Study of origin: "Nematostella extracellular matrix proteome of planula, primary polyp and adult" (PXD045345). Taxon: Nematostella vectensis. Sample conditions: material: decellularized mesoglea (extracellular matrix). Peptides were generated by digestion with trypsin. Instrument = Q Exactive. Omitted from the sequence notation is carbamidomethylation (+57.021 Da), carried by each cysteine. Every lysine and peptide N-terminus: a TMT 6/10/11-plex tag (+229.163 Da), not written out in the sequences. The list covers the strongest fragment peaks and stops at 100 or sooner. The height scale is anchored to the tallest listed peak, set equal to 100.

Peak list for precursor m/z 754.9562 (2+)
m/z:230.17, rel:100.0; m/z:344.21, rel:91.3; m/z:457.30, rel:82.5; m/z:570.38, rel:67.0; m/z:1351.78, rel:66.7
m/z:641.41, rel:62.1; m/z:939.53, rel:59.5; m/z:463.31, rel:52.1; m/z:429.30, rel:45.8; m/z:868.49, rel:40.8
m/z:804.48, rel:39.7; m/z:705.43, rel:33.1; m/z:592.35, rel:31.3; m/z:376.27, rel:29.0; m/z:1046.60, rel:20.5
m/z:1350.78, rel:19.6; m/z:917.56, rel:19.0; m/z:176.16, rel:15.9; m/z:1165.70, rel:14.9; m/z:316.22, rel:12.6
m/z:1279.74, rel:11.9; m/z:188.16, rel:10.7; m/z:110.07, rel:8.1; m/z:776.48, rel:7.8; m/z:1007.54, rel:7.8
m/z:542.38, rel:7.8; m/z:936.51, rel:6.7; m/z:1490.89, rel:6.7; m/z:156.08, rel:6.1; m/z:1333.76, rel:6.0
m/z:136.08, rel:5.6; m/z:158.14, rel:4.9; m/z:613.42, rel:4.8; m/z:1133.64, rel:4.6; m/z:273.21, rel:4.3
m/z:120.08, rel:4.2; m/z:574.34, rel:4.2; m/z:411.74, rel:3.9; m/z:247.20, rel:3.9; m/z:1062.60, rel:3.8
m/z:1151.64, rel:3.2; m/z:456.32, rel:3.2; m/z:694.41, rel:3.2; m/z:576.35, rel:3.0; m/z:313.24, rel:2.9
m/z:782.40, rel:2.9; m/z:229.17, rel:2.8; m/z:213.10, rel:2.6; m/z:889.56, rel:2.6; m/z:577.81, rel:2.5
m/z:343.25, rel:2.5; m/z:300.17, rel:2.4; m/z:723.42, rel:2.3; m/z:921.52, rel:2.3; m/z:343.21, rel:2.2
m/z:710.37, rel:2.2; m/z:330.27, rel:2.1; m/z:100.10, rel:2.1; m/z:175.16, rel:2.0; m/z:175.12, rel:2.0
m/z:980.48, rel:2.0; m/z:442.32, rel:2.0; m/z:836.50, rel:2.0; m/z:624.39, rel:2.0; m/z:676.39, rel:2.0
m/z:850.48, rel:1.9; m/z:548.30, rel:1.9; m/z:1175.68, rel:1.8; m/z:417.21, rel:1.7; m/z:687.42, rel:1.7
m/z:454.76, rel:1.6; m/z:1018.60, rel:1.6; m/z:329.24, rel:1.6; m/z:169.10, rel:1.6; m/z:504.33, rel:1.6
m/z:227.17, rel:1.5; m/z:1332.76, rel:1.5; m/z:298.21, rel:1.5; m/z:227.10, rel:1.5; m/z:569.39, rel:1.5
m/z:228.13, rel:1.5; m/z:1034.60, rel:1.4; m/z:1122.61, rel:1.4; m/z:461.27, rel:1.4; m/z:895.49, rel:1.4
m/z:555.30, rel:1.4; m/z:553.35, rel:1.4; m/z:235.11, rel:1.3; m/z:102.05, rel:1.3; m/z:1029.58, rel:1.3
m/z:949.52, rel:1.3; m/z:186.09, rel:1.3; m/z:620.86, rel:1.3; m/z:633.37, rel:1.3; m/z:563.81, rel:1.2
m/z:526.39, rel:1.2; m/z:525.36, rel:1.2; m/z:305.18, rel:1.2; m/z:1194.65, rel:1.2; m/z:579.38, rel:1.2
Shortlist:
  NIIAYLESK, probability 99%
Monoisotopic mass: 1507.9016 Da; Mass error: -2.5 ppm; Intensity explained: 75%; Cleavages seen: 8 of 8; Residues the ladder does not order: none
Annotation: [(102.05, "Imm-E"), (136.08, "Imm-Y"), (227.17, "internal II"), (230.17, "cleaved tag"), (235.11, "internal AY"), (298.21, "internal IIA"), (316.22, "a1"), (344.21, "b1"), (376.27, "y1"), (429.30, "a2"), (457.30, "b2"), (461.27, "internal IIAY"), (463.31, "y2"), (542.38, "a3"), (553.35, "b3-NH3"), (570.38, "b3"), (574.34, "y3-H2O"), (592.35, "y3"), (613.42, "a4"), (624.39, "b4-NH3"), (641.41, "b4"), (687.42, "y4-H2O"), (705.43, "y4"), (776.48, "a5"), (804.48, "b5"), (850.48, "y5-H2O"), (868.49, "y5"), (889.56, "a6"), (917.56, "b6"), (921.52, "y6-H2O"), (939.53, "y6"), (1018.60, "a7"), (1029.58, "b7-NH3"), (1034.60, "y7-H2O"), (1046.60, "b7"), (1133.64, "b8"), (1165.70, "y8")]